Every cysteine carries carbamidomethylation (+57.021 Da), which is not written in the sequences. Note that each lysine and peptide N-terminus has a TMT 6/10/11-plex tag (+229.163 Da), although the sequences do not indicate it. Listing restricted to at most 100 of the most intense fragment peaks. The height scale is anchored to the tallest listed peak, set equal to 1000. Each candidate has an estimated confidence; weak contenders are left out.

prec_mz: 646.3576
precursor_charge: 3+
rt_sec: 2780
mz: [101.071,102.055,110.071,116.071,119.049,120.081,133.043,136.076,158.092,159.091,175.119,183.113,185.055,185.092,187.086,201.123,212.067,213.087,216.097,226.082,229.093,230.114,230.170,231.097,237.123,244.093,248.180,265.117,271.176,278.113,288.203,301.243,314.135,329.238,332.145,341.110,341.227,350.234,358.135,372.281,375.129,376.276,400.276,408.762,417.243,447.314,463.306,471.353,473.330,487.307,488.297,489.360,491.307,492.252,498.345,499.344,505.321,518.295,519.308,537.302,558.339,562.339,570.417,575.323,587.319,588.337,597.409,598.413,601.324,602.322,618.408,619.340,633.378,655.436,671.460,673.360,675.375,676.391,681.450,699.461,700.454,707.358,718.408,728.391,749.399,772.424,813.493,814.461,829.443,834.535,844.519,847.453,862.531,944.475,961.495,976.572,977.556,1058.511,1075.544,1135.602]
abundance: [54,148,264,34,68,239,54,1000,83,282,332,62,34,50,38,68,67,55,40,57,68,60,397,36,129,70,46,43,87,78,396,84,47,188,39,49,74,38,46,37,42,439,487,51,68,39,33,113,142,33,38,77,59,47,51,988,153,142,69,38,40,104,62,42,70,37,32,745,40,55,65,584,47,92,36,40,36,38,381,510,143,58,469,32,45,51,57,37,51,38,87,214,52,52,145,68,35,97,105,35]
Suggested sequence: VAVVTYNNEVTTEIR (0.99)
Mods: only the fixed ones; Chemical formula: C82[13C]4H142N21[15N]O28; Monoisotopic mass: 1936.0468 Da; Precursor error: +2.1 ppm; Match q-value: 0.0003; Protein: Collagen alpha-3(VI) chain (COL6A3, P12111); Protein's organism: Homo sapiens; Precursor neutral mass: 1936.051 Da; Order not shown by the fragments: none
Interpreted peaks:
  136.076 imm(Y)
  499.344 b3
  598.413 b4
  619.340 y5
  699.461 b5
  400.276 b2
  718.408 y6
  230.170 cleaved tag
  288.203 y2
  681.450 b5-H2O
  175.119 y1
  847.453 y7
  329.238 b1
  102.055 imm(E)
  961.495 y8
  518.295 y4
  237.123 int. TY-CO
  471.353 a3
  1075.544 y9
  1058.511 y9-NH3
  844.519 b6-H2O
  271.176 y2-NH3
  301.243 a1
  158.092 y1-NH3
  278.113 int. YN
  244.093 int. NE
  976.572 b7
  201.123 int. VT
  417.243 y3
  229.093 int. NN
  570.417 a4
  183.113 int. VT-H2O
  226.082 int. NE-H2O
  213.087 int. TE-H2O
  944.475 y8-NH3
  862.531 b6
  829.443 y7-H2O
  314.135 int. TTE-H2O
  358.135 int. NNE
  265.117 int. TY
  216.097 int. NE-CO
  601.324 y5-H2O
  332.145 int. TTE
  372.281 a2
  231.097 int. TE

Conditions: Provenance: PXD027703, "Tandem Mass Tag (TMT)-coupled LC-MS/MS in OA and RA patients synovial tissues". Sample from Homo sapiens. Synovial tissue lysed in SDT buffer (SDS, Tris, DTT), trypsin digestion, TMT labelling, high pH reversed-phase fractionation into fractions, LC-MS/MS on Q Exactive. Recorded for this sample: run type: fraction series; material: synovial tissue; mixed groups: rheumatoid arthritis pools and osteoarthritis pools; extract: high pH reversed-phase peptide fraction. Proteins were proteolysed with trypsin. Spectra were acquired by HCD fragmentation; the instrument was Q Exactive.